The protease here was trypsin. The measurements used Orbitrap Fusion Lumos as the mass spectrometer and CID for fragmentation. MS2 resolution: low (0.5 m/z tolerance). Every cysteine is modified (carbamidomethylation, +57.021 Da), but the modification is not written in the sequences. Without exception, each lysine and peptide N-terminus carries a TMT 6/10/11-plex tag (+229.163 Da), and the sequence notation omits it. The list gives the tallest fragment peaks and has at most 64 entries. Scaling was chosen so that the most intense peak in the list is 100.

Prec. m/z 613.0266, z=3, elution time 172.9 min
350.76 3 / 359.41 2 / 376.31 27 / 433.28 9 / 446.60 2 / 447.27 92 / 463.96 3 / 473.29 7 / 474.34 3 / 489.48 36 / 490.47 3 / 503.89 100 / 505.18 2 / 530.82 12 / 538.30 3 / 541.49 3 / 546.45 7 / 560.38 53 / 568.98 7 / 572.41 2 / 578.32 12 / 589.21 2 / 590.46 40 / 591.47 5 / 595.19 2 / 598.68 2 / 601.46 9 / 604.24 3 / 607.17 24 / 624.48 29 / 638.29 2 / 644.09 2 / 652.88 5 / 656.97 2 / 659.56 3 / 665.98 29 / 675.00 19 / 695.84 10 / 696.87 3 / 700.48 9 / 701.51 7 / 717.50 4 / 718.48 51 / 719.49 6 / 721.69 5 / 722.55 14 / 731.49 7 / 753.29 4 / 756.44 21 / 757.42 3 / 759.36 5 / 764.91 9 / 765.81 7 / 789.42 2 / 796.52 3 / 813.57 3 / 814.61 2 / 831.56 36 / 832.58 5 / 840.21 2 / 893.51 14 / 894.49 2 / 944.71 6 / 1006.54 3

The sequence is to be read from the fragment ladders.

The 3+ precursor ion, m/z 613.0266, has neutral mass 1836.058 Da.

Beginning at water plus a proton (19.018), read the y ions from the C-terminus:
y1 376.31: +357.29 = K(+229.16)
y2 489.48: +113.17 = L/I
y3 590.46: +100.98 = T
y4 718.48: +128.02 = Q
y5 831.56: +113.08 = L/I
y6 944.71: +113.15 = L/I
What remains between the final y ion and the whole peptide (MH+)? 892.36 = a stretch that the mass alone does not identify

The b series goes from the N-terminus, and its starting value is a proton (1.007):
b? 756.44: +755.43 = a stretch that the mass alone does not identify
b? 893.51: +137.07 = H
b? 1006.54: +113.03 = L/I

From these steps alone: [755.43 Da]HLLQTLK. Any L could be I.

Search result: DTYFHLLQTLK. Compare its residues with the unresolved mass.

- (tmt)-DTYF: calculated 755.369, observed 755.43
The peptide's calculated mass is 1836.055 Da.

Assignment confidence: high
Labelled peaks: 376.31 [y1], 489.48 [y2], 590.46 [y3], 718.48 [y4], 831.56 [y5], 944.71 [y6], 541.49 [y7++], 756.44 [b4], 893.51 [b5], 447.27 [b5++], 1006.54 [b6], 503.89 [b6++], 560.38 [b7++], 624.48 [b8++], 675.00 [b9++], 731.49 [b10++], 572.41 [y3-H2O], 700.48 [y4-H2O], 813.57 [y5-H2O], 665.98 [b9-H2O++], 722.55 [b10-H2O++], 607.17 [p-H2O+++], 490.47 [y2 13C], 591.47 [y3 13C], 719.49 [y4 13C], 757.42 [b4 13C], 832.58 [y5 13C], 894.49 [b5 13C]